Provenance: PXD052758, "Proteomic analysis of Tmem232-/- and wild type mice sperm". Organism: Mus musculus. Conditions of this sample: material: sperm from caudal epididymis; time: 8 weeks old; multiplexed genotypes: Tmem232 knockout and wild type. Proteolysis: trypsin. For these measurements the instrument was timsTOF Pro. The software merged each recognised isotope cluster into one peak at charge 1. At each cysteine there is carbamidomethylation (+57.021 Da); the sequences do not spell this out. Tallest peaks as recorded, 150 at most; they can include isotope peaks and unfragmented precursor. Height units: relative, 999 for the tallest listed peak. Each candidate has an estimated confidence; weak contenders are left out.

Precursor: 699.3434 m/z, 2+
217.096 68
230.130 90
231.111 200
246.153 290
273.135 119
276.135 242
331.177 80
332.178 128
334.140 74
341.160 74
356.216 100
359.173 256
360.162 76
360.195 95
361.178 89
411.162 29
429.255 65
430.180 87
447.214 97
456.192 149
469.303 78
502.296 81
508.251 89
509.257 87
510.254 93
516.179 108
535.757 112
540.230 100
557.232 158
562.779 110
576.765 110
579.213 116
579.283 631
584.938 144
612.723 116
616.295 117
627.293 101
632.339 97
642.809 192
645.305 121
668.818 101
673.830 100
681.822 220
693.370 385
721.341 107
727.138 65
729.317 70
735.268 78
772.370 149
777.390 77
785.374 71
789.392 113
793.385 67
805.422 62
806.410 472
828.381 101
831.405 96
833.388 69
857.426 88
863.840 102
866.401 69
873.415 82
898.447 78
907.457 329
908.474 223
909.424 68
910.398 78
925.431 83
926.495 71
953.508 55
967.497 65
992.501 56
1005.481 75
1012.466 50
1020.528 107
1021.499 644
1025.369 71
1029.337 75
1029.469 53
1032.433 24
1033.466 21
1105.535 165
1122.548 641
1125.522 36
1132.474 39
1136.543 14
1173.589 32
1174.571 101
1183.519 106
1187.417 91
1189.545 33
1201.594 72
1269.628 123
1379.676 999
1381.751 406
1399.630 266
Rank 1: QFTNTNLAFN[+0.9840]AR (secure)
Mods: deamidation on N10
Monoisotopic mass: 1396.6735 Da
Bond coverage: 9 of 11
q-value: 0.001
Protein's organism: Mus musculus
Order not fixed by the main ion series: N6-L7, A11-R12
Matched peaks:
246.153 y2
276.135 b2
334.140 int. AFN[+0.9840]
359.173 b3-H2O
360.162 b3-NH3
361.178 y3
508.251 y4
579.283 y5
789.392 y7-NH3
806.410 y7
873.415 b8-NH3
907.457 y8
1021.499 y9
1105.535 y10-NH3
1122.548 y10
1269.628 y11